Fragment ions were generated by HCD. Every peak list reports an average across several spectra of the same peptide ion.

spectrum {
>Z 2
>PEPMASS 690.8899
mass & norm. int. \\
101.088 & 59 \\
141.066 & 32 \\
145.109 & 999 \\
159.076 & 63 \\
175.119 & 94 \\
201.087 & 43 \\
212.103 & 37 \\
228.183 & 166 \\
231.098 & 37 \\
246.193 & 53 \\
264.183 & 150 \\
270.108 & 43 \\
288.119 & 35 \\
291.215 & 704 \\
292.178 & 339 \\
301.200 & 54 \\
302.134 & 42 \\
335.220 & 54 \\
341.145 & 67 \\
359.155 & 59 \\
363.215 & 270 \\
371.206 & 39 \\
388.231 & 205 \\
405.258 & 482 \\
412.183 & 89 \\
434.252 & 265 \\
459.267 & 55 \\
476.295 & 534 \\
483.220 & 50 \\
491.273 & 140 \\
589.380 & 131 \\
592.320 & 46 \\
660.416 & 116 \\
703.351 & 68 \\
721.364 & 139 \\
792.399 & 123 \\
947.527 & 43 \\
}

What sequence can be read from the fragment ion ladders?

At charge 2+, a precursor m/z of 690.8899 gives a neutral mass of 1379.765 Da.

Starting from water plus a proton (19.018), the y series reads from the C-terminus:
y1 291.215: +272.197 = K(+144.10)
y2 405.258: +114.043 = N
y3 476.295: +71.037 = A
y4 589.380: +113.085 = L/I
y5 660.416: +71.036 = A
y? 947.527: +287.111 = a gap (could be T + W, in either order)
MH+ - last y ion: 433.25 = a gap of unknown composition

Starting from a proton (1.007), the b series reads from the N-terminus:
b1 292.178: +291.171 = F with the terminal +144.10
b2 363.215: +71.037 = A
b3 434.252: +71.037 = A
b4 491.273: +57.021 = G
b5 592.320: +101.047 = T
b6 721.364: +129.044 = E
b7 792.399: +71.035 = A

The matched peptide is [iTRAQ4plex]-FAAGTEAIANK[iTRAQ4plex], calculated mass 1379.765 Da. Caveat: nothing in these steps tells L from I.

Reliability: 0.99
Labelled peaks: 145.109 = intact tag | 291.215 = y1 | 476.295 = y3 | 405.258 = y2 | 292.178 = b1 | 363.215 = b2 | 434.252 = b3 | 388.231 = y2-NH3 | 264.183 = a1 | 491.273 = b4 | 721.364 = b6 | 589.380 = y4 | 792.399 = b7 | 660.416 = y5 | 703.351 = b6-H2O | 159.076 = int. GT | 359.155 = int. AGTE | 459.267 = y3-NH3 | 335.220 = a2 | 592.320 = b5 | 947.527 = y8 | 201.087 = int. EA | 270.108 = int. GTE-H2O | 302.134 = int. TEA | 231.098 = int. TE | 288.119 = int. GTE | 141.066 = int. GT-H2O